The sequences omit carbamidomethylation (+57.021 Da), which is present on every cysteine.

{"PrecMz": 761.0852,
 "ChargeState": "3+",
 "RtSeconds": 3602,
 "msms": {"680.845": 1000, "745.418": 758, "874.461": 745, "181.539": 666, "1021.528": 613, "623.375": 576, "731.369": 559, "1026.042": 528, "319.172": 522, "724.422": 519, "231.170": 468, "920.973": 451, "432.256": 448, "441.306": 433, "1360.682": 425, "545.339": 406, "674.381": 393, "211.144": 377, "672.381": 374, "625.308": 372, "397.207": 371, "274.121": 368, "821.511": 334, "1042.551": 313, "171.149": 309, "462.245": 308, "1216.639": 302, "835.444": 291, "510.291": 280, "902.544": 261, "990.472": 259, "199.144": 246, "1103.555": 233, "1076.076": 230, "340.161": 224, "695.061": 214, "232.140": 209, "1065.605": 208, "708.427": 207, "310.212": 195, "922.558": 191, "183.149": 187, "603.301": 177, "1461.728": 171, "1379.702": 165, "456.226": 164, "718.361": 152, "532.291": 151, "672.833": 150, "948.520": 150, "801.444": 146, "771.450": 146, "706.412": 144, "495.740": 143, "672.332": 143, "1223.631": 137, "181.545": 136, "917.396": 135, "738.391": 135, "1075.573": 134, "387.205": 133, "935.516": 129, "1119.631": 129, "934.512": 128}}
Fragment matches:
- b18++, 1026.042
- y2+, 231.170
- b16++, 920.973
- y4+, 441.306
- internal PHQVPL, 672.381
- b2+, 274.121
- internal PHQV, 462.245
- b11+, 1216.639
- y8+, 902.544
- b9+, 990.472
- b10+, 1103.555
- y19-NH3++, 1076.076
- y9+, 1065.605
- internal VPL, 310.212
- b12+, 1379.702
- b4-H2O+, 456.226
- b6+, 718.361
- b19++, 1075.573
- b3+, 387.205
Candidate: LCLSLMSQGLLYPHQVPLVL
Match confidence: 99%
Mods: only the fixed ones; Error: -1.6 ppm; Share of listed intensity explained: 27%; Bonds covered: 10 of 19; Protein: Proteasome activator complex subunit 4 (PSME4, Q14997); Protein positions: 1624-1643; Measured neutral mass: 2280.234 Da; Specificity: one end was not made by the enzyme

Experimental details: Sample source (organism): Homo sapiens. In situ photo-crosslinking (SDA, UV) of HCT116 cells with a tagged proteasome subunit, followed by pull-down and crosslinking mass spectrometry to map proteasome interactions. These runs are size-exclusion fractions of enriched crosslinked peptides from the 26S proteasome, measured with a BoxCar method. Sample conditions: treatment: in situ SDA crosslinking with UV; fraction: SEC fraction 5. The protease used was trypsin. Acquisition was done on Orbitrap Eclipse.